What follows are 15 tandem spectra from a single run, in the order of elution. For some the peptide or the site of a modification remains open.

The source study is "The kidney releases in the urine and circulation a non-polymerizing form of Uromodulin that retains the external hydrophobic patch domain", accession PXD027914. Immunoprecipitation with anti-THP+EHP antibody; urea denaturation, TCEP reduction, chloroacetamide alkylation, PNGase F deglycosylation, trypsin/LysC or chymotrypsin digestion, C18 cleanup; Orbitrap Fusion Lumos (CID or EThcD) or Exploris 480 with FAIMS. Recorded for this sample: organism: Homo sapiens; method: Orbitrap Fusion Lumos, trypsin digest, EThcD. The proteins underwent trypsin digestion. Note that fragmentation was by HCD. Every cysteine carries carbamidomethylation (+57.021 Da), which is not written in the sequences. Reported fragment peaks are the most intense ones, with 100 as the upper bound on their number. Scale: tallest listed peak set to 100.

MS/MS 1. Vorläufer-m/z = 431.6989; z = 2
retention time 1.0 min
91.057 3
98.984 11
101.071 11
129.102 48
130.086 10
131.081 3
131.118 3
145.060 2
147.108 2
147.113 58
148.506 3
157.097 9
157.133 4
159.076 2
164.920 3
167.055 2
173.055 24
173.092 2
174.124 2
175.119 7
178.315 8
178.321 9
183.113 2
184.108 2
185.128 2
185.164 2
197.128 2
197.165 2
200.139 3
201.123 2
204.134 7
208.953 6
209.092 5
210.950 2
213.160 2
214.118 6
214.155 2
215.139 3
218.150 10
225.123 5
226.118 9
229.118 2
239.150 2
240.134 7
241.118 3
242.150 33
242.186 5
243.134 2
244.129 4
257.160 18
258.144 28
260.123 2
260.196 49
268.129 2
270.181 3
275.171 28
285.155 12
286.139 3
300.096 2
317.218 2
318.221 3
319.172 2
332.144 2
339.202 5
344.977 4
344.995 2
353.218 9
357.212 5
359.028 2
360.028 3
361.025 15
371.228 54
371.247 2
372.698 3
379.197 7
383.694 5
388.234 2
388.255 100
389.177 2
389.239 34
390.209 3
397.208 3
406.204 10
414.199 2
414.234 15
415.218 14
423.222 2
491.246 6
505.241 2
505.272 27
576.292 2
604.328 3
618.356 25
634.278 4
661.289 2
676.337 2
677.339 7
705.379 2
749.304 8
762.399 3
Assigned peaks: no assignments
Proposed peptide: not identified
Some peaks fit a peptide that may have been co-isolated: TGTLTQDK, 2+, precursor 432.23. Ions: y1 147.113, b2 159.076, b3 260.123, y4 491.246, y5 604.328, y6 705.379, y7 762.399

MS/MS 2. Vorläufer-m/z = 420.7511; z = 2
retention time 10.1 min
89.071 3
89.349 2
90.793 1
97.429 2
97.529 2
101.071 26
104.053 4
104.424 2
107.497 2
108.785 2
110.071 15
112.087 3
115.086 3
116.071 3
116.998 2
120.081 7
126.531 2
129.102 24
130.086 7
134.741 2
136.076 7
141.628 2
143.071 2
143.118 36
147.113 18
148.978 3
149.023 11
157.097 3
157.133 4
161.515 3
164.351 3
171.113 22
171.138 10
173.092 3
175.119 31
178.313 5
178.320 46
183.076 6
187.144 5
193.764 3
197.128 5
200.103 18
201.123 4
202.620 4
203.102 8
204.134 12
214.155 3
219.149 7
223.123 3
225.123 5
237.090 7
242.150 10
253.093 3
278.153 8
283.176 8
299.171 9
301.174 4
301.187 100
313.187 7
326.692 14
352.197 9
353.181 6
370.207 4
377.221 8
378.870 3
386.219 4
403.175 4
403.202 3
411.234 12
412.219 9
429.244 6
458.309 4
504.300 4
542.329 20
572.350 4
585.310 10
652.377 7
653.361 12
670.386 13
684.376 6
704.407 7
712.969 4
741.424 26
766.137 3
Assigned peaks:
147.113: y1
204.134: y2
542.329: y6
670.386: y7
171.113: b2
299.171: b3
370.207: b4
129.102: y1-H2O
130.086: y1-NH3
653.361: y7-NH3
352.197: b4-H2O
353.181: b4-NH3
143.118: a2
101.071: Q immonium
Proposed peptide: LGQAPIGGK
Certainty: 0.70
Alternatives: something else (0.30)

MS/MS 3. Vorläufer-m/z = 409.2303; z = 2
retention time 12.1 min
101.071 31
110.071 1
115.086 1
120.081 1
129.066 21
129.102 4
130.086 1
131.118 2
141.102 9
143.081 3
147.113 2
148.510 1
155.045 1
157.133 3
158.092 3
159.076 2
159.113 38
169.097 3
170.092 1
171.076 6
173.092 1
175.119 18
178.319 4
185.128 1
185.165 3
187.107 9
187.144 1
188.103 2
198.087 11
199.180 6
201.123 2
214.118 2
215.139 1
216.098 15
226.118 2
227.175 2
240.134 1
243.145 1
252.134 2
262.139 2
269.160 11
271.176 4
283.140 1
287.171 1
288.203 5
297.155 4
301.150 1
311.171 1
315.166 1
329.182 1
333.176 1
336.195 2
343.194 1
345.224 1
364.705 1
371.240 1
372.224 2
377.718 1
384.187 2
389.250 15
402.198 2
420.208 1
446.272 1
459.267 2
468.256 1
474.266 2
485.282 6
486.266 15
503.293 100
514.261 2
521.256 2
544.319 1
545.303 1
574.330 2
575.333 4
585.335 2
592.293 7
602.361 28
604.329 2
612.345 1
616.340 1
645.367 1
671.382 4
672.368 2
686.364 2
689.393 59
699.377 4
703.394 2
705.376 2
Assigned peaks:
175.119: y1
288.203: y2
389.250: y3
503.293: y4
602.361: y5
689.393: y6
129.066: b2
216.098: b3
315.166: b4
158.092: y1-NH3
271.176: y2-NH3
371.240: y3-H2O
372.224: y3-NH3
485.282: y4-H2O
486.266: y4-NH3
243.145: y4-H2O++
585.335: y5-NH3
671.382: y6-H2O
672.368: y6-NH3
336.195: y6-H2O++
198.087: b3-H2O
297.155: b4-H2O
101.071: a2
188.103: a3
287.171: a4
159.076: internal AS
159.113: internal SV-CO
169.097: internal SV-H2O
187.107: internal SV
187.144: internal TL-CO
214.118: internal VN
215.139: internal TL
283.140: internal SVN-H2O
301.150: internal SVN
311.171: internal NTL-H2O
329.182: internal NTL
402.198: internal SVNT
Proposed peptide: GASVNTLR
Certainty: 0.95
Alternatives: none close

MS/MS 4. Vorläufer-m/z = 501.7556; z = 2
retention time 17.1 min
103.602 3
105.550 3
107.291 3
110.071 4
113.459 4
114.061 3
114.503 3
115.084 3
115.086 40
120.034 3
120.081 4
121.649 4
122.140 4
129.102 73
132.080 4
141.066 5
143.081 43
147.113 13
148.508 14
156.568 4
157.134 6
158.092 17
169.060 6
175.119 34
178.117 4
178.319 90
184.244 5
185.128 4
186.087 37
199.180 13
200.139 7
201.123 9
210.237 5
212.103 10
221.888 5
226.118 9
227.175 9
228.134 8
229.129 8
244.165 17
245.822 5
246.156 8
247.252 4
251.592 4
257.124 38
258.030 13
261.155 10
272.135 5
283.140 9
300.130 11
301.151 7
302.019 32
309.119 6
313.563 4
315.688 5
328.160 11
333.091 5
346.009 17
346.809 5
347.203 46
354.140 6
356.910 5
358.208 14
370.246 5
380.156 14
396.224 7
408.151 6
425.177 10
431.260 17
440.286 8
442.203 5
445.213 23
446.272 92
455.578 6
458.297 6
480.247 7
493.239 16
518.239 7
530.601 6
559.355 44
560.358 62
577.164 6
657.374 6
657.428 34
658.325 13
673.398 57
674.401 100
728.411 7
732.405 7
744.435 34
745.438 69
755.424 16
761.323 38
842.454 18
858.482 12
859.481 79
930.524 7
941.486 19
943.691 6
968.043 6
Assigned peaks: no assignments
Proposed peptide: no confident match
Some peaks fit a peptide that may have been co-isolated: AANANIVTAR, 2+, precursor 500.78. Ions: b2 143.081, y1 175.119, y2 246.156, b3 257.124, b4 328.160, y3 347.203, b5 442.203, y4 446.272, y5 559.355, y6 673.398, y7 744.435, y8 858.482

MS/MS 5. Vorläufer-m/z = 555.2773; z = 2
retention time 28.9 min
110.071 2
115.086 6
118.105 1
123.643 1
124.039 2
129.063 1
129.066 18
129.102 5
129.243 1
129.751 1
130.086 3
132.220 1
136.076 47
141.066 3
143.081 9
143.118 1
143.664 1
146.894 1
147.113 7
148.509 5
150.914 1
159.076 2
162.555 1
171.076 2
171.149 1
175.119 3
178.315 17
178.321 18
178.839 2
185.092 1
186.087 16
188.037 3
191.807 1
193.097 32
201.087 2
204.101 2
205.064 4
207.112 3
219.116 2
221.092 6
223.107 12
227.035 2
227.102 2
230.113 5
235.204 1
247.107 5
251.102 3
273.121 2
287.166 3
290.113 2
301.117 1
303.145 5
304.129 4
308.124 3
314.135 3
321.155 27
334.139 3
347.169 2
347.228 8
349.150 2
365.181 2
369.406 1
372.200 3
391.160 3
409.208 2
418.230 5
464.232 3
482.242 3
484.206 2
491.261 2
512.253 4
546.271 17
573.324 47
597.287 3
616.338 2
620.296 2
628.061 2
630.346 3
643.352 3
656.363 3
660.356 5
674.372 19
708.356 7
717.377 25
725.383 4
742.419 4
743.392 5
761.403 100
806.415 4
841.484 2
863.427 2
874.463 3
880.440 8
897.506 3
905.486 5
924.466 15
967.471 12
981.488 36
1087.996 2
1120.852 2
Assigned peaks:
147.113: y1
347.228: y3
573.324: y5
287.166: y5++
674.372: y6
761.403: y7
924.466: y8
981.488: y9
129.066: b2
186.087: b3
349.150: b4
129.102: y1-H2O
130.086: y1-NH3
656.363: y6-H2O
743.392: y7-H2O
372.200: y7-H2O++
482.242: y9-H2O++
321.155: a4
546.271: prec-H2O++
193.097: internal GY-CO
221.092: internal GY
223.107: internal YS-CO
227.102: internal PE
251.102: internal YS
290.113: internal GYS-H2O
308.124: internal GYS
314.135: internal PES
136.076: Y immonium
Proposed peptide: GAGYSTPESLK
Certainty: 0.98
Alternatives: none close

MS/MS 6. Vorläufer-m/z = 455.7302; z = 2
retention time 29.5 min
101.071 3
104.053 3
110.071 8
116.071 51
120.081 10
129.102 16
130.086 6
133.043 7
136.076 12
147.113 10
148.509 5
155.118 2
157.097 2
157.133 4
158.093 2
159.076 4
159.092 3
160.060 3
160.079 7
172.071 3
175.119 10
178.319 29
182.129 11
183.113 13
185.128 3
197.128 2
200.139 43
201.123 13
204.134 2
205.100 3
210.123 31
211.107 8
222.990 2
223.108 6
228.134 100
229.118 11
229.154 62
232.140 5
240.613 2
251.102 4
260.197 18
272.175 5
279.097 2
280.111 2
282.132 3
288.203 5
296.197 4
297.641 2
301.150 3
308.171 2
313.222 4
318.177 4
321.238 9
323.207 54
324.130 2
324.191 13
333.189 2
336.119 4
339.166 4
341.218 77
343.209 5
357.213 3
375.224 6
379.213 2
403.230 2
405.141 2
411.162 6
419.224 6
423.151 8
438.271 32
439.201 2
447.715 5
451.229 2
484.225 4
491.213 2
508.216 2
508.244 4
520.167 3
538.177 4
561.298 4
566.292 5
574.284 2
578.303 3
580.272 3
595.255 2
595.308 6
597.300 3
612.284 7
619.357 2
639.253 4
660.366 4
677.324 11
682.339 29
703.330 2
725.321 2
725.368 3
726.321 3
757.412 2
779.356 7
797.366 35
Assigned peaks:
147.113: y1
260.197: y2
375.224: y3
595.308: y5
682.339: y6
797.366: y7
229.118: b2
129.102: y1-H2O
130.086: y1-NH3
357.213: y3-H2O
779.356: y7-H2O
211.107: b2-H2O
201.123: a2
136.076: Y immonium
Proposed peptide: IDSGYDLK
Certainty: 0.90
Alternatives: none close
Further peaks fit a co-eluting peptide: DAHSPMCFTNGK, 3+, precursor 455.53. Ions: y2 204.134, y3 318.177, b3 324.130, b4 411.162, y4 419.224, b5 508.216, y5 566.292, b6 639.253, y6 726.321

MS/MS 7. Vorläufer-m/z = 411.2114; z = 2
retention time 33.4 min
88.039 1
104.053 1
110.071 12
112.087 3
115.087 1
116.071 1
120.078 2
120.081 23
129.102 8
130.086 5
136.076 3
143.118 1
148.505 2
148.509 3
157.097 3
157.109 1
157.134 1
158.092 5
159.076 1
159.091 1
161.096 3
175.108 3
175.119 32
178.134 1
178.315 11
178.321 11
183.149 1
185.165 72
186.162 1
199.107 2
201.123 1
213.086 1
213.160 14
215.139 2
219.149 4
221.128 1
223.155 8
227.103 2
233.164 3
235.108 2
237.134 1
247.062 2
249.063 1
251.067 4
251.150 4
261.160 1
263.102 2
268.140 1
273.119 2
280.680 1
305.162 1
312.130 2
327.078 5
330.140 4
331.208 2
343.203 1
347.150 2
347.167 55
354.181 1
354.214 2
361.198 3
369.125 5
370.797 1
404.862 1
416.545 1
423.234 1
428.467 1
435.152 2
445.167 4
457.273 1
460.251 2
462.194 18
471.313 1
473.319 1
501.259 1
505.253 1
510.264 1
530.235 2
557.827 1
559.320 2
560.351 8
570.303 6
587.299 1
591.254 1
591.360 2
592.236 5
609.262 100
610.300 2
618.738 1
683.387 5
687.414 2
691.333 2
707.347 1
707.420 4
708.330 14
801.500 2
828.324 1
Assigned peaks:
175.119: y1
347.167: y3
462.194: y4
609.262: y5
708.330: y6
213.160: b2
157.109: y1-H2O
158.092: y1-NH3
273.119: y2-NH3
330.140: y3-NH3
445.167: y4-NH3
591.254: y5-H2O
592.236: y5-NH3
185.165: a2
235.108: internal FD-CO
263.102: internal FD
435.152: internal FDGD
88.039: D immonium
112.087: R-NH3 immonium
120.081: F immonium
Proposed peptide: LVFDGDR
Certainty: 0.90
Alternatives: none close

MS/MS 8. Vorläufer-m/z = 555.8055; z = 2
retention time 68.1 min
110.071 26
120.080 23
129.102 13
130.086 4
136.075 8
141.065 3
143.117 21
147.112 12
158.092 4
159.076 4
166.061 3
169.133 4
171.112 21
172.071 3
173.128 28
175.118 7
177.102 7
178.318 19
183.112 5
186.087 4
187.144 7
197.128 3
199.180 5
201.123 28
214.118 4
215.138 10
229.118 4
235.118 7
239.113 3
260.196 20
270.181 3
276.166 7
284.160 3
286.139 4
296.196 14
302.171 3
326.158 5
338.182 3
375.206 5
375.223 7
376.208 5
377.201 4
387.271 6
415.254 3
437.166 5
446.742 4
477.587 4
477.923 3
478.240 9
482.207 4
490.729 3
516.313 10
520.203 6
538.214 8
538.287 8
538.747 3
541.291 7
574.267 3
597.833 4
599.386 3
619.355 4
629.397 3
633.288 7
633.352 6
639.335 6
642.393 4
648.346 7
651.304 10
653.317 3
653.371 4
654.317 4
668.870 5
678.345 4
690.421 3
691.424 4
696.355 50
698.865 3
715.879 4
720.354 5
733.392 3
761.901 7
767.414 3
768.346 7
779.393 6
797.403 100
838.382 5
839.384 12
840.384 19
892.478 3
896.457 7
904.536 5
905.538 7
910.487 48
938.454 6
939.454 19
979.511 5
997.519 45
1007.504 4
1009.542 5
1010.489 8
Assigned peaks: no assignments
Proposed peptide: not identified
Some peaks fit a peptide that may have been co-isolated: NAHPHFSGDLAVVHNGIIENHEVLR, 5+, precursor 555.89. Ions: y1 175.118, b2 186.087, y3 387.271, y4 516.313, y5 653.371, y6 767.414, y7 896.457, y8 1009.542

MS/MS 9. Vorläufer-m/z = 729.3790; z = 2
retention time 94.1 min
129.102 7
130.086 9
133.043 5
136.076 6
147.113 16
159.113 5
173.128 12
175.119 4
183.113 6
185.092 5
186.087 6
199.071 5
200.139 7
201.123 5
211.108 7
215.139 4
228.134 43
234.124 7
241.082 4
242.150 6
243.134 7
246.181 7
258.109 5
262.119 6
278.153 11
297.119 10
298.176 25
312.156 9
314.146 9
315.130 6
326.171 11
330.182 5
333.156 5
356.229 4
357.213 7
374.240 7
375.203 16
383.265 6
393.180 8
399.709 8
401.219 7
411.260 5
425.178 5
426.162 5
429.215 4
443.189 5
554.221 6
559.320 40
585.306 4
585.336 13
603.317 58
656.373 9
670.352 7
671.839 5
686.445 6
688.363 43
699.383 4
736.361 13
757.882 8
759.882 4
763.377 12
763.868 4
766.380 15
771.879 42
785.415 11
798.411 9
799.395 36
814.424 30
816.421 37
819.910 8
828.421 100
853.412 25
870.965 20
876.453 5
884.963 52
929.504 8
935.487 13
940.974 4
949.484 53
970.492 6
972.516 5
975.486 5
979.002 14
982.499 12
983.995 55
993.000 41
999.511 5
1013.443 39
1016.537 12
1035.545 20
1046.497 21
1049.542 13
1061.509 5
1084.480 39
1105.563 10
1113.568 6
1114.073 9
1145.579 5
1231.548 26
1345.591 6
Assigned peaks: no assignments
Proposed peptide: none found
Some peaks fit a peptide that may have been co-isolated: RSVLEAENSAEREALLESLQEGQQVK, 4+, precursor 729.13. Ions: y1 147.113, y2 246.181, y3 374.240, y5 559.320, b5 585.336, b6 656.373, y6 688.363, b7 785.415, y7 816.421, y8 929.504, y9 1016.537, y10 1145.579

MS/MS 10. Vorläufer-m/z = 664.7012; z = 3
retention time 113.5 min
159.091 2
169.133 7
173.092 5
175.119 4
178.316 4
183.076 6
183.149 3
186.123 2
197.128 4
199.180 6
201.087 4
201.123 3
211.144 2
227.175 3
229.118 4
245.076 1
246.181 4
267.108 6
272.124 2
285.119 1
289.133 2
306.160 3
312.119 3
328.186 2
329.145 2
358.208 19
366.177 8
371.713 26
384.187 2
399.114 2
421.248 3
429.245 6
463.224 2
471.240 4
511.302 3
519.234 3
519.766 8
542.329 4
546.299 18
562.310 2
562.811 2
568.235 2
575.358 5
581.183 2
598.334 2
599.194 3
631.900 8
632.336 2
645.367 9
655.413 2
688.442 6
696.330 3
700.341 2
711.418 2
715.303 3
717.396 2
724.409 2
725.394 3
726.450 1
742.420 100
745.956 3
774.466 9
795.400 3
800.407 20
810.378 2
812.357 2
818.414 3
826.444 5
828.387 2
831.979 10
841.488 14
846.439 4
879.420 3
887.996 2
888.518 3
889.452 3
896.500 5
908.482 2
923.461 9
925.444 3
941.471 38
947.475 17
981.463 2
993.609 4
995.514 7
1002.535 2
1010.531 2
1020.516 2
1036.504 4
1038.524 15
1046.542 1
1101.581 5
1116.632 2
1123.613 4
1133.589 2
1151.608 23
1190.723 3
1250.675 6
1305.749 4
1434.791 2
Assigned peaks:
175.119: y1
546.299: y5
645.367: y6
742.420: y7
371.713: y7++
841.488: y8
421.248: y8++
227.175: b2
511.302: b4
598.334: b5
711.418: b6
826.444: b7
941.471: b8
471.240: b8++
1038.524: b9
519.766: b9++
1151.608: b10
1250.675: b11
724.409: y7-H2O
725.394: y7-NH3
632.336: y12-H2O++
923.461: b8-H2O
1020.516: b9-H2O
1133.589: b10-H2O
199.180: a2
1010.531: a9
1123.613: a10
169.133: internal VP-CO
183.149: internal PI-CO
197.128: internal VP
201.123: internal SL
211.144: internal PI
229.118: internal LD
Proposed peptide: LLFHSLDDPIVPVSNGIR
Certainty: 0.50
Alternatives: LLFHSLDDPIVPVSNGLR (0.50)
Mass alone cannot separate the I and L versions.

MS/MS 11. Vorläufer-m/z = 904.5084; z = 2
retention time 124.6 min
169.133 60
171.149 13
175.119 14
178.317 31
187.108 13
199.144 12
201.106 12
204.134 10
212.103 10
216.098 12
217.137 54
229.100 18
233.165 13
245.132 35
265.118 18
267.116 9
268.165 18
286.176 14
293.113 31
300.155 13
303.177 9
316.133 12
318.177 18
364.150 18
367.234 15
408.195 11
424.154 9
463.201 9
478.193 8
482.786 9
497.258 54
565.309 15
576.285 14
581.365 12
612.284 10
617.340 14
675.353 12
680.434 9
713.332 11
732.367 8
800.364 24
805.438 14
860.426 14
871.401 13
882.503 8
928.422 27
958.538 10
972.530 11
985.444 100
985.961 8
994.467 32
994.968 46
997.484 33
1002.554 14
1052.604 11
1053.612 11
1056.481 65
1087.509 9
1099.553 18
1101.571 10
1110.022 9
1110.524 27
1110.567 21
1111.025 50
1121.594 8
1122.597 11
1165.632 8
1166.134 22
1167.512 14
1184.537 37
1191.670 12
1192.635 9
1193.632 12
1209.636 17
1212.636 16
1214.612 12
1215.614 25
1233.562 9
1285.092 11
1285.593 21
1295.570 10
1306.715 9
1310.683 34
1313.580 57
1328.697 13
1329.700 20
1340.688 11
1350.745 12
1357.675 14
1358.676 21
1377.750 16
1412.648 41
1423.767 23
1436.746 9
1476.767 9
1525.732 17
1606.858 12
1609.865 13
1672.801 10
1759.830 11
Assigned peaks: no assignments
Proposed peptide: not identified
Some peaks fit a peptide that may have been co-isolated: LMYEANPMSFLVEQAGGASTDGHQR, 3+, precursor 903.75. Ions: y1 175.119, b2 245.132, y2 303.177, b3 408.195, y4 497.258, y5 612.284, y6 713.332, y7 800.364, y8 871.401, y9 928.422, y10 985.444, y11 1056.481, y12 1184.537, y13 1313.580, y14 1412.648, y15 1525.732, y16 1672.801, y17 1759.830

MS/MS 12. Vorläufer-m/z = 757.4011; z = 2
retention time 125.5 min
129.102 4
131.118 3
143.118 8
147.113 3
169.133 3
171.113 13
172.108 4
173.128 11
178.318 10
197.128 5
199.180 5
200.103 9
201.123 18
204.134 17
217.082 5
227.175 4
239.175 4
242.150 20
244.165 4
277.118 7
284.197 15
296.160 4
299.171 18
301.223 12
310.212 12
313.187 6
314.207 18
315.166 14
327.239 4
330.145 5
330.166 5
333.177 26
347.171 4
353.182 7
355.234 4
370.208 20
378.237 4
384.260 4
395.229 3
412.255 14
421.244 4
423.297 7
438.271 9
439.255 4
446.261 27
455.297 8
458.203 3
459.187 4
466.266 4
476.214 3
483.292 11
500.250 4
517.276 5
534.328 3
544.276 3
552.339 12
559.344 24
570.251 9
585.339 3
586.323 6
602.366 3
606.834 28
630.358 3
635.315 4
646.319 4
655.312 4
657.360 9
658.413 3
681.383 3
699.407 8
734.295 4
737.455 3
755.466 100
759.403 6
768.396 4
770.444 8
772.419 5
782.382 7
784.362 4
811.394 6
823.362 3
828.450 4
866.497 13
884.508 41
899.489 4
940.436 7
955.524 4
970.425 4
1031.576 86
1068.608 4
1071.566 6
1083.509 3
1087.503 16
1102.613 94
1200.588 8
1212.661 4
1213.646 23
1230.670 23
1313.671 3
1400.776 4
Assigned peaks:
570.251: y5
811.394: y7
940.436: y8
1087.503: y9
1200.588: y10
1313.671: y11
201.123: b2
314.207: b3
173.128: a2
Proposed peptide: SLLLFELQHEGEV
Certainty: 0.80
Alternatives: something else (0.20)

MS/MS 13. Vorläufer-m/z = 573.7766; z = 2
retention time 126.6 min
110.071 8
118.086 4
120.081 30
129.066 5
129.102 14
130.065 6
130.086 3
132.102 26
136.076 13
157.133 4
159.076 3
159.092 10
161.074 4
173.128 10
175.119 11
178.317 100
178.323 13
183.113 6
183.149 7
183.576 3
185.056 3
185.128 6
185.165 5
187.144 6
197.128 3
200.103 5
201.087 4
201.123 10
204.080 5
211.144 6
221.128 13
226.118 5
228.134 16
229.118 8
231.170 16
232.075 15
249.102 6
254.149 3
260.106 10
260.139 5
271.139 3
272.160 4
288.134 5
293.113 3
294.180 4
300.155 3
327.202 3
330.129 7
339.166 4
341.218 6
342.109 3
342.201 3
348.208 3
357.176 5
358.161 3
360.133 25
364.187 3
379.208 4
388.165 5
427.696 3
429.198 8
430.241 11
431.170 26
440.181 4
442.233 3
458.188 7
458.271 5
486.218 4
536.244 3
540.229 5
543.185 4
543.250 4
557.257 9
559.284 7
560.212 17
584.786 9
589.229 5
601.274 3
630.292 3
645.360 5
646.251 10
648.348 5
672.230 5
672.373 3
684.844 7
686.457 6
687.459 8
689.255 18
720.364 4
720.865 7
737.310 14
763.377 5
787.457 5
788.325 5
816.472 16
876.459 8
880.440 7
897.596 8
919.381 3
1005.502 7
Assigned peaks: no assignments
Proposed peptide: unidentified

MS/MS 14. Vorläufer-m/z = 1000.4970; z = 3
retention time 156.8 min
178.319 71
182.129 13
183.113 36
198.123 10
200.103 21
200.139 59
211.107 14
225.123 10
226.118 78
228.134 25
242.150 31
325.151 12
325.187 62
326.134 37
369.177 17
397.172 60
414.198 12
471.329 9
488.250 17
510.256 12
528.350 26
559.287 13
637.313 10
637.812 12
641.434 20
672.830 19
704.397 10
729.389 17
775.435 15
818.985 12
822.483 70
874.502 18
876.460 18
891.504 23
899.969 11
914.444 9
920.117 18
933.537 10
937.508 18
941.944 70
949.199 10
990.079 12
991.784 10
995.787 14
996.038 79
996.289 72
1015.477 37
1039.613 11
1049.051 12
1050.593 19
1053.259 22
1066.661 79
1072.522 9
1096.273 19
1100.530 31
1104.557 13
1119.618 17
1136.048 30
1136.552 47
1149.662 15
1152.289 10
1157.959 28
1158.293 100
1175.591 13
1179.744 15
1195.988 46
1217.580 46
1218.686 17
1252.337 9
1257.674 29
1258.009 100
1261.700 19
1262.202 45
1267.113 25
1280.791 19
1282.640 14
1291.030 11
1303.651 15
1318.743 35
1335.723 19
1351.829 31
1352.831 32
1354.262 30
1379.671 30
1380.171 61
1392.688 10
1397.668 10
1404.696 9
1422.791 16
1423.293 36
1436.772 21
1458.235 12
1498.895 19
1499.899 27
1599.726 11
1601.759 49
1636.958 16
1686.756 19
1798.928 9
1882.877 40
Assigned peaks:
891.504: y7
1282.640: y10
1397.668: y11
1599.726: y13
1686.756: y14
1882.877: y16
941.944: y16++
1015.477: y17++
1100.530: y19++
1136.048: y20++
1217.580: y21++
1267.113: y22++
1379.671: y24++
920.117: y24+++
242.150: b2
729.389: b6
559.287: y9-H2O++
225.123: b2-NH3
1136.552: y20++ isotope
1380.171: y24++ isotope
Proposed peptide: IQPQVYAGLFPVSSDDFEDFREALQK
Certainty: 0.90
Alternatives: none close

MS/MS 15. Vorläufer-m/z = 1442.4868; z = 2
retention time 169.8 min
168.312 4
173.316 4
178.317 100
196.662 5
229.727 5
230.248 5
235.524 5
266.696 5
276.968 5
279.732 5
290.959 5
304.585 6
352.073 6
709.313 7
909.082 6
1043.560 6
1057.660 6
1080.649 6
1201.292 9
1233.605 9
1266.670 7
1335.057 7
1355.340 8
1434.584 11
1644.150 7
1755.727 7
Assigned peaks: no assignments
Proposed peptide: unassigned